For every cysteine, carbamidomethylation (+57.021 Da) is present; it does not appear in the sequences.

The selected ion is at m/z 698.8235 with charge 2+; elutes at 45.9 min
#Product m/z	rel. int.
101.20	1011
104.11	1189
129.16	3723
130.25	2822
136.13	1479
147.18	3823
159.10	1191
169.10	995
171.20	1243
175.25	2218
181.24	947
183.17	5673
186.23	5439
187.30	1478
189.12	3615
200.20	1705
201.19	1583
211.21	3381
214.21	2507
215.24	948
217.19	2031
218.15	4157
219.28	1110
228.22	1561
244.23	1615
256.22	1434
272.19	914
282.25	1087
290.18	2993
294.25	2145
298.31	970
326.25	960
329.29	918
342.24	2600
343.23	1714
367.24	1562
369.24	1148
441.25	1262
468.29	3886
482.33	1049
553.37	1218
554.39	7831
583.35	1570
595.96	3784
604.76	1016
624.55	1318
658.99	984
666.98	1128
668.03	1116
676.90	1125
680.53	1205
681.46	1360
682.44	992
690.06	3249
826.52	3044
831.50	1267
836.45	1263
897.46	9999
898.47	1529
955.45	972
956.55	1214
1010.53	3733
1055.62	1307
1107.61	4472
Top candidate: MGTPLAENDTGYK, probability 99%
Mods: none | Theoretical neutral mass: 1395.6340 Da | Precursor neutral mass: 1395.632 Da
Annotated peaks: [(129.16, "y1-H2O"), (136.13, "immonium Y"), (147.18, "y1"), (171.20, "b2-H2O"), (189.12, "b2"), (272.19, "b3-H2O"), (290.18, "b3"), (367.24, "y3"), (369.24, "b4-H2O"), (468.29, "y4"), (482.33, "b5-H2O"), (553.37, "b6-H2O"), (554.39, "y10²⁺"), (583.35, "y5"), (690.06, "precursor-H2O²⁺"), (826.52, "y7"), (897.46, "y8"), (898.47, "y8 iso1"), (1010.53, "y9"), (1107.61, "y10")]

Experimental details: Peptides were produced with trypsin as the protease. Spectrometer: Orbitrap Fusion Lumos. MS2 resolution: low (0.5 m/z tolerance).